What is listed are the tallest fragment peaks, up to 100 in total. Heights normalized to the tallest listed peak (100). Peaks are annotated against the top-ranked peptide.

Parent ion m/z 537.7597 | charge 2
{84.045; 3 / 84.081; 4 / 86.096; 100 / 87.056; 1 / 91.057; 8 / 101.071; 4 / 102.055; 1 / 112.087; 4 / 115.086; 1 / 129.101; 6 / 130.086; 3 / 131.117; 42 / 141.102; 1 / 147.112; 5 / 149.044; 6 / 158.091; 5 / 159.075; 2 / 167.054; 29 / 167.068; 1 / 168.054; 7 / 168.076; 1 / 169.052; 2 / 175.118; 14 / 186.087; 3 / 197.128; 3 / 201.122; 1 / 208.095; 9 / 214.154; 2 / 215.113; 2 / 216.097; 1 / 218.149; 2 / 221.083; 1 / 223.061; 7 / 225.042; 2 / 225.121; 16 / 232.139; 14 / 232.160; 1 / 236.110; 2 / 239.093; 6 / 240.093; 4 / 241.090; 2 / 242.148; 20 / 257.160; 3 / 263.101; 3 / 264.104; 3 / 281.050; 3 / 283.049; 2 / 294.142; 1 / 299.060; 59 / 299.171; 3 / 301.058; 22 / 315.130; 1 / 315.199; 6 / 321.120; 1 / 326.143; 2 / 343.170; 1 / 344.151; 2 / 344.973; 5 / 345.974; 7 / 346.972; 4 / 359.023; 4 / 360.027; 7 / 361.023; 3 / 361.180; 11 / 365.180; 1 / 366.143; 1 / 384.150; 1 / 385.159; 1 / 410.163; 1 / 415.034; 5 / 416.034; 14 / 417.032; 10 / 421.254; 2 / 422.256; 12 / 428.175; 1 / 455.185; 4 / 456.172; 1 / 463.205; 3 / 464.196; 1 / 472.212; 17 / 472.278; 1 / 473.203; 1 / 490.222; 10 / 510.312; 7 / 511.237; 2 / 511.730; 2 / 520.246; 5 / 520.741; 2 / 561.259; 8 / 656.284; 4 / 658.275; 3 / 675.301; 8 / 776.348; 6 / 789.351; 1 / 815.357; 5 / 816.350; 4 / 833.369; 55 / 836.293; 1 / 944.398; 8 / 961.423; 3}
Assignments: 175.118 y1; 232.139 y2; 361.180 y3; 490.222 y4; 561.259 y5; 675.301 y6; 776.348 y7; 833.369 y8; 961.423 y9; 242.148 b2; 299.171 b3; 158.091 y1-17; 215.113 y2-17; 343.170 y3-18; 344.151 y3-17; 472.212 y4-18; 658.275 y6-17; 815.357 y8-18; 816.350 y8-17; 944.398 y9-17; 225.121 b2-17; 214.154 a2; 159.075 internal GT; 186.087 internal QG; 216.097 internal TN; 315.130 internal NAE; 84.045 immonium E-18; 86.096 immonium L/I; 87.056 immonium N; 101.071 immonium Q; 102.055 immonium E; 112.087 immonium R-17
Shortlist:
1) LQGTNAEEGR (prob. 0.99)
Modified residues: none
Chemical formula: C42H71N15O18
Calculated mass: 1073.5102 Da
Share of listed intensity explained: 47%
Bond coverage: 9 of 9
Protein match: Succinate--CoA ligase [ADP-forming] subunit beta (sucC, A0A0K2G945)
Protein positions: 352-361
Order taken from the database: none

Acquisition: Organism: Nitrospira moscoviensis. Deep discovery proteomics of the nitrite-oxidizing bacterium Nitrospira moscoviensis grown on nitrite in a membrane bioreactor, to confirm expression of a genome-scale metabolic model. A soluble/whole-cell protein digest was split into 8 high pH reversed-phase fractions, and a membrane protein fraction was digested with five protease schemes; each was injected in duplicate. Recorded for this sample: run type: fraction series; strain: M-1; genome: NZ_CP011801.1; material: cells; medium: NOB mineral salts medium with nitrite; setting: membrane bioreactor, steady state; extract: soluble protein fraction, high pH reversed-phase fractionated; fraction: high pH fraction 1. Protease used: trypsin. Note that the instrument was Q Exactive.